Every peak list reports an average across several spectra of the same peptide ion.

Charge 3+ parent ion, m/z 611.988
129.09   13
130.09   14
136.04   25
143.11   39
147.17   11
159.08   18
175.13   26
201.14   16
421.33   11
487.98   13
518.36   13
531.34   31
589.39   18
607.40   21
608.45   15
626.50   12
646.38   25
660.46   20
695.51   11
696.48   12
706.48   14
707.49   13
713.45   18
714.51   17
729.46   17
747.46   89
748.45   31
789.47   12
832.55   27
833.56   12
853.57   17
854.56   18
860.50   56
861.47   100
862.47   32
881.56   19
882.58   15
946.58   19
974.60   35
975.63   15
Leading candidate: RLTSMASNIITDLQDR (confidence 0.99)
Molecular formula: C75H132N24O27S | Calculated mass: 1832.9414 Da | Bond coverage: 7 of 15 | Residues the ladder does not order: R1-M5, S7-N8, I10-T11, L13-D15
Peak labels:
175.13 y(1)+
531.34 y(4)+
646.38 y(5)+
860.50 y(7)+
589.39 b(5)+
660.46 b(6)+
861.47 b(8)+
974.60 b(9)+
487.98 b(9)++
129.09 a(1)+
729.46 b(7)-H2O+ or y(6)-H2O+
747.46 y(6)+ or b(7)+
862.47 b(8)+ isotope
975.63 b(9)+ isotope

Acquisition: The analysed material came from Zea mays. Fragmentation | HCD. Fragment tolerance: 0.5 m/z.